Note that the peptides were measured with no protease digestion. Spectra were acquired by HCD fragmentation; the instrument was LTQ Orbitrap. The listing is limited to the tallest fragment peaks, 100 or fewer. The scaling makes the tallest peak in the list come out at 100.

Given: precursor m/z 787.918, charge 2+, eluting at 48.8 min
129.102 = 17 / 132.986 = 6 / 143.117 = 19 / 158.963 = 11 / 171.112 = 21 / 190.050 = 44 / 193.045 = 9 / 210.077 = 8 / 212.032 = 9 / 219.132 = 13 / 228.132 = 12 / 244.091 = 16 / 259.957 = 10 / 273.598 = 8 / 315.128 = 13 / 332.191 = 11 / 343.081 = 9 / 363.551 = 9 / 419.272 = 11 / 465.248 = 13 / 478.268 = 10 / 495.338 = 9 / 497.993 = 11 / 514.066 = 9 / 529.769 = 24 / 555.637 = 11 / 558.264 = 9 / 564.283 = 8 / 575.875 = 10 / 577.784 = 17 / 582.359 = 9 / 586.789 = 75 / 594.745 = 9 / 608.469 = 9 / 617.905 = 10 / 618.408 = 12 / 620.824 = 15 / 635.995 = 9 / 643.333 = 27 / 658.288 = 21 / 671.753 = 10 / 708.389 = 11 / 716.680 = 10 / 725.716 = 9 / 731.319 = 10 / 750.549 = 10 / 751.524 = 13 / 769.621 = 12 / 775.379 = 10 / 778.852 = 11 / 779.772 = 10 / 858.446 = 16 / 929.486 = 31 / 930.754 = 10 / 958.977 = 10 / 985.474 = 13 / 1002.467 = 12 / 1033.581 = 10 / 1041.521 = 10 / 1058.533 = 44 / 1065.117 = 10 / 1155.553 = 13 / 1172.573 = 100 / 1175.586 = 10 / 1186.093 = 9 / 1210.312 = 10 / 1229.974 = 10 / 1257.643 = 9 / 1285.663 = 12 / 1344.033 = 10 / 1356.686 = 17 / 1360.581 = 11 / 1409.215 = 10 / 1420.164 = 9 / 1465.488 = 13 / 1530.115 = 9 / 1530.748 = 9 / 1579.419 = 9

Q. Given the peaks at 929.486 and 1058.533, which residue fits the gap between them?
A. Gap of 129.047 observed, consistent with residue mass 129.043 for glutamate (E).

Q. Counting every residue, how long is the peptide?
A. It contains 15 residues.

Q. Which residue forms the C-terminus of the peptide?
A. The residue is threonine (T).

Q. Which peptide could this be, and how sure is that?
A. VATKTVEEAENIAVT
Match confidence: almost certain, 99%

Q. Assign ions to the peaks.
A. 143.117: a2+, 171.112: b2+, 219.132: y2+, 228.132: internal NI, 244.091: internal EN, 315.128: internal AEN, 465.248: b9++, 529.769: b10++, 577.784: b11-H2O++, 582.359: b6-H2O+, 586.789: b11++, 643.333: b12++, 858.446: b8+, 929.486: b9+, 1041.521: b10-NH3+, 1058.533: b10+, 1155.553: b11-NH3+, 1172.573: b11+, 1175.586: y11+, 1285.663: b12+, 1356.686: b13+

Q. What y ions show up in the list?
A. y2 and y11.

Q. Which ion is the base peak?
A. m/z 1172.573, ion b11+, the first 11 residues (VATKTVEEAEN), charge 1+.

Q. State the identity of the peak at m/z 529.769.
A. m/z 529.769 is identified as b10++, representing the first 10 residues (VATKTVEEAE), charge 2+.

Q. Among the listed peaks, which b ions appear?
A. b2, b8, b9, b10, b11, b12 and b13.